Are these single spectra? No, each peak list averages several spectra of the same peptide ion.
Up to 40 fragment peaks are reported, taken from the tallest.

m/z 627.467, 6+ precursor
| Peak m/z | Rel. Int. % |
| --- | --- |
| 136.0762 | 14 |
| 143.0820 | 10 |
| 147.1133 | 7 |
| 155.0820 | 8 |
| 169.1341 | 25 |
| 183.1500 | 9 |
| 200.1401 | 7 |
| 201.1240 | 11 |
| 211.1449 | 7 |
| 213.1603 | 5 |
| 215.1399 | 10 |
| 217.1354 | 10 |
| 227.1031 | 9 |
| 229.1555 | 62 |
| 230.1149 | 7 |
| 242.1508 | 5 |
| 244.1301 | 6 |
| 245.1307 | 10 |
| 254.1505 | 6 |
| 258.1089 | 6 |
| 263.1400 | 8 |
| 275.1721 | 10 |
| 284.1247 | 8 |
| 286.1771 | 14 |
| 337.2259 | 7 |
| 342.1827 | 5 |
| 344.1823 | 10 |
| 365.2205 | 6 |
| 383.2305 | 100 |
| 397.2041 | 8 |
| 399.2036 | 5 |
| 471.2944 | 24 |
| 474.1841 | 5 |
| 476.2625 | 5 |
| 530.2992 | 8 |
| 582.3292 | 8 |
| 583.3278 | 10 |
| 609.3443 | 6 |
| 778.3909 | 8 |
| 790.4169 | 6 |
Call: YSMPVPMMNIINGGEHADNNVDIQEFMIQPVGAK, probability 60%; or other, probability 40%
Annotated peaks: immonium Y = 136.0762; y1 = 147.1133; y2-H2O = 200.1401; y2-NH3 = 201.1240; y3 = 275.1721; y5 = 471.2944; y6-NH3 = 582.3292

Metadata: The sample comes from Escherichia coli. MS2 fragmentation method: HCD.